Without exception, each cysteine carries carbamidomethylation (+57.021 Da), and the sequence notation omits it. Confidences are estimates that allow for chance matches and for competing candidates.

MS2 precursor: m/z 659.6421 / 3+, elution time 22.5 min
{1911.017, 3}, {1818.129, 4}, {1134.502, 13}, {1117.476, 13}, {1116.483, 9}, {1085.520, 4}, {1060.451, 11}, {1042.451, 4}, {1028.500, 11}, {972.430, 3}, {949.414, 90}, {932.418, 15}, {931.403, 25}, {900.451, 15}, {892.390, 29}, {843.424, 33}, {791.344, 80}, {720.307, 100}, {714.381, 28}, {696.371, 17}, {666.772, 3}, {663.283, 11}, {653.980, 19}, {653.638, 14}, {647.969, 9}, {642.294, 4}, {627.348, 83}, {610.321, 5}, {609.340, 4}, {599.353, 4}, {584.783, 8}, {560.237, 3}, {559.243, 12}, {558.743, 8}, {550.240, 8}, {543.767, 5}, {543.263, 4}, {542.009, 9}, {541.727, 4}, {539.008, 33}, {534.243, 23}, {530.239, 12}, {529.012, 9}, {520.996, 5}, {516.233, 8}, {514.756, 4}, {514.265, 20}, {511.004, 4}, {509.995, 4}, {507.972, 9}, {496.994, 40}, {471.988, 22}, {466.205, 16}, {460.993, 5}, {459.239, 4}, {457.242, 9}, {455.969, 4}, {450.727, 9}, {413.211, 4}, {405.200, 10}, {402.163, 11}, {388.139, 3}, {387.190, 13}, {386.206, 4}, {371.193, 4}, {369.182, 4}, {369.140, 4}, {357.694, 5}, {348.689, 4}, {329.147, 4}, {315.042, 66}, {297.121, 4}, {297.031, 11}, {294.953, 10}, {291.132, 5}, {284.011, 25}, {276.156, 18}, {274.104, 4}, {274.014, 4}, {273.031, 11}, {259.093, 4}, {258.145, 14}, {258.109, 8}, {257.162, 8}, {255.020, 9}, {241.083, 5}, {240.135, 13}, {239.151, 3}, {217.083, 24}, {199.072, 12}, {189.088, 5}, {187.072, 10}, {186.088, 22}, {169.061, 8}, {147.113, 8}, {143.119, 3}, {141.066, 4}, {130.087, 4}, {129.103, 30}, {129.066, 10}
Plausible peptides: {"KQEAGISEGQGTAGEEEEK": "confident"}
Modified residues: none; Chemical formula: C79H129N23O36; Calculated mass: 1975.8971 Da; Precursor error: +3.7 ppm; Share of listed intensity explained: 73%; Protein match: Density-regulated protein (DENR, O43583)
Labelled peaks: 129.066 -> internal AG, 129.103 -> y1-H2O, 130.087 -> y1-NH3, 147.113 -> y1, 169.061 -> internal EG-H2O, 186.088 -> internal GQ, 187.072 -> internal EG, 189.088 -> internal SE-CO, 199.072 -> internal SE-H2O, 217.083 -> internal SE, 239.151 -> b2-H2O, 240.135 -> b2-NH3, 241.083 -> internal EE-H2O, 257.162 -> b2, 258.109 -> internal QE, 258.145 -> y2-H2O, 259.093 -> internal EE, 274.104 -> internal SEG, 276.156 -> y2, 329.147 -> internal QEA, 348.689 -> b7-H2O++, 357.694 -> b7++, 369.182 -> b3-NH3, 371.193 -> internal EAGI, 386.206 -> b3, 387.190 -> y3-H2O, 388.139 -> internal EEE, 402.163 -> internal SEGQ, 405.200 -> y3, 413.211 -> b8-H2O++, 450.727 -> b9++, 457.242 -> b4, 466.205 -> y9-H2O++, 514.265 -> b5, 514.756 -> b10++, 516.233 -> y4-H2O, 530.239 -> y10-H2O++, 534.243 -> y4, 543.263 -> b11++, 543.767 -> b11++ isotope, 558.743 -> y11-H2O++, 559.243 -> y11-NH3++, 584.783 -> b12-H2O++, 599.353 -> a6, 609.340 -> b6-H2O, 610.321 -> b6-NH3, 627.348 -> b6, 653.638 -> p-H2O+++, 663.283 -> y5, 696.371 -> b7-H2O, 714.381 -> b7, 720.307 -> y6, 791.344 -> y7, 843.424 -> b8, 892.390 -> y8, 900.451 -> b9, 931.403 -> y9-H2O, 949.414 -> y9, 1028.500 -> b10, 1060.451 -> y10-NH3, 1085.520 -> b11, 1116.483 -> y11-H2O, 1117.476 -> y11-NH3, 1134.502 -> y11

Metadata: Organism(s): Homo sapiens. Fragmented using HCD.